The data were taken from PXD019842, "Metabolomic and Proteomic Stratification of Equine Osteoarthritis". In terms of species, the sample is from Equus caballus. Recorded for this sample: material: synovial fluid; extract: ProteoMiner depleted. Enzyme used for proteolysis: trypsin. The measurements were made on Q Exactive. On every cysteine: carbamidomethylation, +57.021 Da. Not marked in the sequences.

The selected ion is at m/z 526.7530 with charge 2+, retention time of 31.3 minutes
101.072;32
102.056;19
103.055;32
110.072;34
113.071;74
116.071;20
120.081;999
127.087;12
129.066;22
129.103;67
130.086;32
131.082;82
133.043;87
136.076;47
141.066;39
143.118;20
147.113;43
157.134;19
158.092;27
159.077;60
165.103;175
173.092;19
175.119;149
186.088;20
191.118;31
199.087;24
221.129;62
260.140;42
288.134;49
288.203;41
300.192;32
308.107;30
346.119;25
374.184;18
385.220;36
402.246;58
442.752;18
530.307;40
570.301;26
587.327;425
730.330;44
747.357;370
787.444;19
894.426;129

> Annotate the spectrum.
y1 = 175.119, y2 = 288.203, y3 = 402.246, y4 = 530.307, y5 = 587.327, y6 = 747.357, y6++ = 374.184, y7 = 894.426, b2 = 159.077, y1-NH3 = 158.092, y3-NH3 = 385.220, y5-NH3 = 570.301, y6-NH3 = 730.330, b2-H2O = 141.066, b3-H2O = 288.134, a2 = 131.082, int. GQ = 186.088, int. FC = 308.107, int. CGQ = 346.119, immonium Q = 101.072, immonium F = 120.081, immonium C(cam) = 133.043

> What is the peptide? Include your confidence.
GTFCGQNLR, 0.99

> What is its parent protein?
Chitinase-3-like protein 1 (CHI3L1, A0A3Q2LG11), residues 365 to 373.